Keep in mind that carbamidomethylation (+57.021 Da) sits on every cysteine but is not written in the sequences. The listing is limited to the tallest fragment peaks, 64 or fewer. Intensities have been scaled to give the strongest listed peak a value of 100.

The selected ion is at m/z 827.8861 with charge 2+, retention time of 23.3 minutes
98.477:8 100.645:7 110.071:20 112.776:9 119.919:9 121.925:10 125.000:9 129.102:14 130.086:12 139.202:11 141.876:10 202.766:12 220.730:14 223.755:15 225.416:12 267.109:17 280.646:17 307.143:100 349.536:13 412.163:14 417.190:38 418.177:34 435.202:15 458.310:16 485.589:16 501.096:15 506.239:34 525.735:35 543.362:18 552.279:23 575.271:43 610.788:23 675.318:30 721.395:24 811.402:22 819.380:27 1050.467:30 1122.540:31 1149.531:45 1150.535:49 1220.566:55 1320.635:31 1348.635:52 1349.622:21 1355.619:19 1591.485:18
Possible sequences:
#1 HEYRDTTFVAQCK (probable, 90%)
Modified residues: only the fixed ones | Molecular formula: C71H107N21O23S | Monoisotopic mass: 1653.7569 Da | Explained intensity: 63% | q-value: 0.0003 | Observed mass: 1653.758 Da | Stretches of unproven order: H1-E2, Y3-F8, C12-K13
Fragment annotation:
110.071: immonium H
129.102: y1-H2O
130.086: y1-NH3
267.109: b2
307.143: y2
412.163: b3-H2O
417.190: y3-H2O
418.177: y3-NH3
435.202: y3
506.239: y4
525.735: b8++
575.271: b9++
610.788: b10++
819.380: parent-NH3++
1050.467: b8
1149.531: b9
1150.535: b9 iso1
1220.566: b10
1320.635: a11
1348.635: b11

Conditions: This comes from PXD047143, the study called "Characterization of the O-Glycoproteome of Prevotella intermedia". The sample comes from Prevotella intermedia ATCC 25611 = DSM 20706. The sample: strain: ATCC 25611. The peptides result from digestion with trypsin. The mass spectrometer used for acquisition was Orbitrap Fusion Lumos.